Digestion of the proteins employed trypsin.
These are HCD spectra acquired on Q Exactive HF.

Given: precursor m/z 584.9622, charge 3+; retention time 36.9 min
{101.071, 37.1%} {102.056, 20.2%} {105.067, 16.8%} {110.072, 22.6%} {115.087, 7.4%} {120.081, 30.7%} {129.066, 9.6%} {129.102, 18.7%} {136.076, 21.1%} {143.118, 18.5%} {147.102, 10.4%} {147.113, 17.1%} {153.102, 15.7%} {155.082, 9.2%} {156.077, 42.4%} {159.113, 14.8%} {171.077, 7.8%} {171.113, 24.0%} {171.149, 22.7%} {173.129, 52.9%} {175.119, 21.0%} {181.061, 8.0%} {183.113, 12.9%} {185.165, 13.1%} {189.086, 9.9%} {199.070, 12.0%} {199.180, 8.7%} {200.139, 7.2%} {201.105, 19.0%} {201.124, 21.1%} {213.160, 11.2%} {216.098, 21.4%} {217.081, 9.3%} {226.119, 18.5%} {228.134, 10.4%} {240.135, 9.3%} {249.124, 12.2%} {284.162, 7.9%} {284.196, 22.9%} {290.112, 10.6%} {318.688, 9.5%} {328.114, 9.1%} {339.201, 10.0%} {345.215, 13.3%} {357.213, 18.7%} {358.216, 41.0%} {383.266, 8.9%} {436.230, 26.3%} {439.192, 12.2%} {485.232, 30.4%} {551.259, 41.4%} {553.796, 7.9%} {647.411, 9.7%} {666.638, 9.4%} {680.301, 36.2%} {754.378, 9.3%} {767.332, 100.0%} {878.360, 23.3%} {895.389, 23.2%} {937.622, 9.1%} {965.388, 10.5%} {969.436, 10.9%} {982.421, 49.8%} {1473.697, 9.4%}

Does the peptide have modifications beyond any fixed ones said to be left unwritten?
No, none.

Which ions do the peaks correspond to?
101.071 (imm Q), 102.056 (imm E), 120.081 (imm F), 143.118 (a2), 153.102 (b2-H2O), 171.113 (b2), 175.119 (y1), 284.196 (b3), 383.266 (b4), 436.230 (y3), 439.192 (y7-H2O^2), 551.259 (y4), 680.301 (y5), 767.332 (y6), 878.360 (y7-NH3), 895.389 (y7), 965.388 (y8-NH3), 982.421 (y8)

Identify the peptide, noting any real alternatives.
IGIVTTSVSQSEDNFR 0.99

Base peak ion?
m/z 767.332 = y6; the last 6 residues (SEDNFR), charge 1+.

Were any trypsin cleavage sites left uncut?
No missed sites.

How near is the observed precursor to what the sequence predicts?
The theoretical m/z is 584.9636, which gives an error of -2.4 ppm.